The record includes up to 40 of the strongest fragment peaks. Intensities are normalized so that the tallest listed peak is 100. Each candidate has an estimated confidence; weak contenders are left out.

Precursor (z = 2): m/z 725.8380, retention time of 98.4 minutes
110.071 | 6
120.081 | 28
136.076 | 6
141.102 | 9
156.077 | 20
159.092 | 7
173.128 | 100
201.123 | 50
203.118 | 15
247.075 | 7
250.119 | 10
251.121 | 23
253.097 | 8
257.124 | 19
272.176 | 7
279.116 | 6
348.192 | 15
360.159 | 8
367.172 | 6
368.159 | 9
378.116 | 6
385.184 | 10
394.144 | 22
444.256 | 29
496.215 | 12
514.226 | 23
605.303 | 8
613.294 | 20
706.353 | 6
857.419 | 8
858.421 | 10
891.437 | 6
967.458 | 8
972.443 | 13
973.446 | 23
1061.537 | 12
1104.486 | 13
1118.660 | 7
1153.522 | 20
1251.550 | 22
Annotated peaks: y1 +H at 156.077, y2 +T at 257.124, y3 +Q at 385.184, y4 +E at 514.226, y5 +V at 613.294, y7 +ML at 857.419, y8 +D at 972.443, b2 +TV at 201.123, b3 +F at 348.192, y3-H2O at 367.172, y3-NH3 at 368.159, y4-H2O at 496.215, a2 at 173.128, internal-MD at 247.075, internal-FM-CO at 251.121, internal-FM at 279.116, internal-DML at 360.159, internal-MDM at 378.116, internal-FMD at 394.144, imm H at 110.071, imm F at 120.081
Ranking:
1) TVFMDMLVEQTH, 0.99
Modifications: none; Precursor mass error: -1.2 ppm; Backbone bonds with an ion: 9 of 11; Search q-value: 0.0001; Neutral mass: 1449.661 Da; Termini: one end was not made by the enzyme

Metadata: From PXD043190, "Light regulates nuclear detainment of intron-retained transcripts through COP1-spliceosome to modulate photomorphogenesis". In terms of species, the sample is from Arabidopsis thaliana. Conditions of this sample: genotype: DCS3 overexpression (HA tag); treatment: immunoprecipitation bait DCS3 (HA tag). Proteolysis: trypsin. These are HCD spectra acquired on Orbitrap Fusion.